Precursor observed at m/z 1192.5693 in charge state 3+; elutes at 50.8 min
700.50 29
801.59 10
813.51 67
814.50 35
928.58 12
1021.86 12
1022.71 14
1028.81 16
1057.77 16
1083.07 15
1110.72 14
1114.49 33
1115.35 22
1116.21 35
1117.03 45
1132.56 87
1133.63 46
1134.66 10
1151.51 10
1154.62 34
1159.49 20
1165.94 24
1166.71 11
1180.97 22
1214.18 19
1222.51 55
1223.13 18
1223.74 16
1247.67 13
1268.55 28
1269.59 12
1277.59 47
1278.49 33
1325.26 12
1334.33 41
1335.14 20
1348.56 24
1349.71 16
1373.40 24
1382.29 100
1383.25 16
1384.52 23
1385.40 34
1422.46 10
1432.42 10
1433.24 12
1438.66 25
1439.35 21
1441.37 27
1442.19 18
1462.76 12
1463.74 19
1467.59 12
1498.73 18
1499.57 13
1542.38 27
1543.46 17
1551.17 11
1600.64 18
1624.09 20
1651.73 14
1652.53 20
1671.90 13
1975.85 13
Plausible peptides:
#1 DITYSDLTLHSVSTSANVAHN(deam)TDGFDIGPASNVR - more likely than not
#2 DITYSDLTLHSVSTSAN(deam)VAHNTDGFDIGPASNVR - less likely
Neutral mass: 3574.686 Da
What each peak is under the best match: 700.50 -> y7; 813.51 -> y8; 928.58 -> y9; 1132.56 -> y11; 1247.67 -> y12; 1348.56 -> y13; 1463.74 -> y14; 1600.64 -> y15; 1671.90 -> y16; 1021.86 -> y20++; 1116.21 -> y22++; 1165.94 -> y23++; 1277.59 -> y25++; 1334.33 -> y26++; 1384.52 -> y27++; 1441.37 -> y28++; 1498.73 -> y29++; 1624.09 -> y31++; 1083.07 -> y31+++; 1117.03 -> y32+++; 1154.62 -> y33+++; 1159.49 -> b10; 1975.85 -> b19; 1114.49 -> b21++; 1222.51 -> b23++; 1382.29 -> b26++; 1438.66 -> b27++; 1467.59 -> b28++; 1551.17 -> b30++; 1651.73 -> b32++; 1028.81 -> y30+++ or b30-H2O+++; 1542.38 -> y30++ or b30-H2O++; 814.50 -> y8 iso1; 1133.63 -> y11 iso1; 1349.71 -> y13 iso1

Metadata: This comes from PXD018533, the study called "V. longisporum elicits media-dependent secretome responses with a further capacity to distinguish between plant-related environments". Taxonomy: Verticillium longisporum. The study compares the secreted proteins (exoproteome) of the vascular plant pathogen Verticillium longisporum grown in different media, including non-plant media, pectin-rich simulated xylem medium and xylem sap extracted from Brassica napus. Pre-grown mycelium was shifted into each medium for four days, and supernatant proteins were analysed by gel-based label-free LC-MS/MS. Conditions of this sample: strain: Vl43; material: culture supernatant (exoproteome); medium: simulated xylem medium; time: 4 days in test medium after 4 days pre-culture. enzyme=trypsin. The peptide ions were fragmented by CID; the mass spectrometer was LTQ Orbitrap Velos. Low-resolution MS/MS; allow 0.5 m/z on fragment masses.